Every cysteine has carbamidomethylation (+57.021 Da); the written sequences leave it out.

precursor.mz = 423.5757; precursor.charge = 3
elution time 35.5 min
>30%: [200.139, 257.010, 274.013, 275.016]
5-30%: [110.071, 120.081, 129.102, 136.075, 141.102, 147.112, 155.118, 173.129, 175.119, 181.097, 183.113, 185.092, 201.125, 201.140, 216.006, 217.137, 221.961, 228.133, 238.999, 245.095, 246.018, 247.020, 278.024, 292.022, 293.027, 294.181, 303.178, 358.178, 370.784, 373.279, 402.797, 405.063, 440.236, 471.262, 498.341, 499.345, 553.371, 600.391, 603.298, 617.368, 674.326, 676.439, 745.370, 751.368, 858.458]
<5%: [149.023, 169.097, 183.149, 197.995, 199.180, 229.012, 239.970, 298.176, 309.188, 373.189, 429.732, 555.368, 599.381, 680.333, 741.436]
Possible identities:
1) LPSLLAAYHQR [90%]
Mods: none
Elemental formula: C58H93N17O15
Matched intensity: 13%
Cleavages seen: 8 of 10
Neutral mass: 1267.705 Da
Residues whose order the peaks leave open: L1-S3
Peak assignments: {"y(1)": 175.119, "y(2)": 303.178, "y(3)": 440.236, "y(4)": 603.298, "y(5)": 674.326, "y(6)": 745.370, "y(6)^2": 373.189, "y(7)": 858.458, "y(7)^2": 429.732, "b(3)": 298.176, "a(2)": 183.149, "imm H": 110.071, "imm Y": 136.075}

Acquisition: Protease for the digest: trypsin. The spectra come from Q Exactive, and fragmentation was by HCD.